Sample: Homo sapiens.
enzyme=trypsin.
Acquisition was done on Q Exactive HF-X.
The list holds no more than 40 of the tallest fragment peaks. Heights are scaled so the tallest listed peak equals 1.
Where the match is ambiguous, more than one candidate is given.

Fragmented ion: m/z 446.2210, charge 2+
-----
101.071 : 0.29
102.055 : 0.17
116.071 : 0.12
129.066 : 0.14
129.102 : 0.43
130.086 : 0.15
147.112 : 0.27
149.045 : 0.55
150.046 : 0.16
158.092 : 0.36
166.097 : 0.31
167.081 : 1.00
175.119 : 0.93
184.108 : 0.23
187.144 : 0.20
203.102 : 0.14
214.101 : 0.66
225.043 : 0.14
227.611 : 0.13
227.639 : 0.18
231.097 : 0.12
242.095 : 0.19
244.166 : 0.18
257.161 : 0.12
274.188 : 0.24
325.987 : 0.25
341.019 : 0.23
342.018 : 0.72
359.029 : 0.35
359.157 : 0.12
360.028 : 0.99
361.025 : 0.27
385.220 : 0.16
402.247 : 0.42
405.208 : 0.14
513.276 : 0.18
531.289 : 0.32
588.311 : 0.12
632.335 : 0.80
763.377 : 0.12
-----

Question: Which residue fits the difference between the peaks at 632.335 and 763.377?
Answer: The gap comes to 131.042. The residue that fits is methionine (M), residue mass 131.040.

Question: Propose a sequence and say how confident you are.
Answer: QMTEQVR
Confidence in the match: confident

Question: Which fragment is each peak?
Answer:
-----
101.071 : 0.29 a1+
102.055 : 0.17 E immonium
116.071 : 0.12 unknown
129.066 : 0.14 unknown
129.102 : 0.43 unknown
130.086 : 0.15 unknown
147.112 : 0.27 unknown
149.045 : 0.55 unknown
150.046 : 0.16 unknown
158.092 : 0.36 y1-NH3+
166.097 : 0.31 unknown
167.081 : 1.00 unknown
175.119 : 0.93 y1+
184.108 : 0.23 unknown
187.144 : 0.20 unknown
203.102 : 0.14 unknown
214.101 : 0.66 unknown
225.043 : 0.14 unknown
227.611 : 0.13 unknown
227.639 : 0.18 unknown
231.097 : 0.12 unknown
242.095 : 0.19 b2-H2O+
244.166 : 0.18 unknown
257.161 : 0.12 y2-NH3+
274.188 : 0.24 y2+
325.987 : 0.25 unknown
341.019 : 0.23 unknown
342.018 : 0.72 unknown
359.029 : 0.35 unknown
359.157 : 0.12 int. TEQ
360.028 : 0.99 unknown
361.025 : 0.27 unknown
385.220 : 0.16 y3-NH3+
402.247 : 0.42 y3+
405.208 : 0.14 unknown
513.276 : 0.18 y4-H2O+
531.289 : 0.32 y4+
588.311 : 0.12 unknown
632.335 : 0.80 y5+
763.377 : 0.12 y6+
-----

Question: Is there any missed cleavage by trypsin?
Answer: Zero.

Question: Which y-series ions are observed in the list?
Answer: y1, y2, y3, y4, y5 and y6.

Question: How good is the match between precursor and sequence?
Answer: -0.6 ppm, based on a calculated m/z of 446.2213.